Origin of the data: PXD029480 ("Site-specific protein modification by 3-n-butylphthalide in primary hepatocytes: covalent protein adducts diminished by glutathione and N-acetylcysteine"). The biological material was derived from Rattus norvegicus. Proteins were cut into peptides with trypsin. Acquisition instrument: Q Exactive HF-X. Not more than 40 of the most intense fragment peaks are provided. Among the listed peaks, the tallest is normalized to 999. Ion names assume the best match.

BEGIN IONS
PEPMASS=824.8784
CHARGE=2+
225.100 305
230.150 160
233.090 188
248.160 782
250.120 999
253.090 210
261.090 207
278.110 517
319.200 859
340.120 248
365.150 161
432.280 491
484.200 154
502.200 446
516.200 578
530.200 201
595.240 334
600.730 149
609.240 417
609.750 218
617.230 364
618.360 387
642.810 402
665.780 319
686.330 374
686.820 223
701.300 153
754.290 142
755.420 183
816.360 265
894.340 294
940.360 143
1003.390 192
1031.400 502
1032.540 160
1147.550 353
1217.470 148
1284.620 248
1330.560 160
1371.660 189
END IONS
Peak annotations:
m/z 225.100: int SH
m/z 230.150: y2-H2O
m/z 248.160: y2
m/z 250.120: a2
m/z 261.090: b2-NH3
m/z 278.110: b2
m/z 319.200: y3
m/z 365.150: b3
m/z 432.280: y4
m/z 484.200: b4-H2O
m/z 502.200: b4
m/z 516.200: b8^2+
m/z 530.200: int HDYN
m/z 600.730: b9-NH3^2+
m/z 609.240: b9^2+
m/z 617.230: b5
m/z 618.360: y5
m/z 642.810: y10^2+
m/z 665.780: b10^2+
m/z 686.330: y11^2+
m/z 701.300: b11^2+
m/z 755.420: y6
m/z 816.360: prec-NH3^2+
m/z 894.340: b7
m/z 1031.400: b8
m/z 1032.540: y8
m/z 1147.550: y9
m/z 1217.470: b9
m/z 1284.620: y10
m/z 1330.560: b10
m/z 1371.660: y11
Leading candidate: NYSHDYNHWLATK
Certainty: firm
Mods: none
Elemental formula: C75H101N21O22
Calculated mass: 1647.7430 Da
Bonds covered: 9 of 12
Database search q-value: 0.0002
Species: Rattus norvegicus
Observed mass: 1647.742 Da
Order taken from the database: N1-Y2, Y6-N7, T12-K13